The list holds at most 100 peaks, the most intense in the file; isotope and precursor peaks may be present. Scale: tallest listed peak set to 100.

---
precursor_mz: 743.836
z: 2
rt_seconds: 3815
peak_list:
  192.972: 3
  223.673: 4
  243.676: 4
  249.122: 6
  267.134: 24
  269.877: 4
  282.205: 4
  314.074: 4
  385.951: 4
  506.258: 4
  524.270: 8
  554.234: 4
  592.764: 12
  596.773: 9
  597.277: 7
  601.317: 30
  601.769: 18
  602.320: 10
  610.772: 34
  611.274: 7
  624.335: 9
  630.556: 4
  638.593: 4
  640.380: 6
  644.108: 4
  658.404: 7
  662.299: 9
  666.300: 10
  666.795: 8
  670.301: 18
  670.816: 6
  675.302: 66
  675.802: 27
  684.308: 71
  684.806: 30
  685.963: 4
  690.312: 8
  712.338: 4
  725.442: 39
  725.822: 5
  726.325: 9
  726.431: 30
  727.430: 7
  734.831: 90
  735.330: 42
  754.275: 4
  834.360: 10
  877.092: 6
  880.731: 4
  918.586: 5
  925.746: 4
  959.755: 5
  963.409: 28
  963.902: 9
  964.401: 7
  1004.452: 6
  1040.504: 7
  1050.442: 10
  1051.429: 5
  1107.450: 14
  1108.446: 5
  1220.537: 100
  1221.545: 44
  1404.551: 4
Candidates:
1) SETESRGSESGIFT - high
Theoretical neutral mass: 1485.6583 Da; Matched intensity: 66%; Cleavages seen: 8 of 13; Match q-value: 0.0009; Protein match: Fibrinogen alpha chain (FGA, P02671); Protein positions: 542-555; Precursor neutral mass: 1485.657 Da; Order not shown by the fragments: S1-E4, S5-R6, G7-S8
Fragment matches: 1220.537 [b12+], 734.831 [prec-H2O++], 684.308 [b13++], 675.302 [b13-H2O++], 1221.545 [b12+ isotope], 735.330 [prec-H2O++ isotope], 610.772 [b12++], 684.806 [b13++ isotope], 963.409 [b9+], 675.802 [b13-H2O++ isotope], 267.134 [y2+], 601.769 [b12-H2O++], 1107.450 [b11+], 834.360 [b8+], 1050.442 [b10+], 524.270 [y5+], 690.312 [b6+], 611.274 [b12++ isotope], 1040.504 [y10+], 249.122 [y2-H2O+], 1108.446 [b11+ isotope], 554.234 [b11++], 506.258 [y5-H2O+]

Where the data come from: Derived from Homo sapiens. The study profiles HLA class I and class II (HLA-DR) ligandomes of primary acute myeloid leukemia tumor samples and two AML cell lines to look for endogenous neoantigens from recurrent shared mutations such as NPM1. Thirteen patient PBMC samples were each measured three times with complementary acquisition methods on an Orbitrap Elite, and the cell lines were measured on a Fusion Lumos. Experimental condition: material: peripheral blood mononuclear cells; clinical group: acute myeloid leukemia; extract: HLA-bound peptides (immunoprecipitation). No protease digestion was performed before the peptides were measured. Spectra were acquired by CID fragmentation.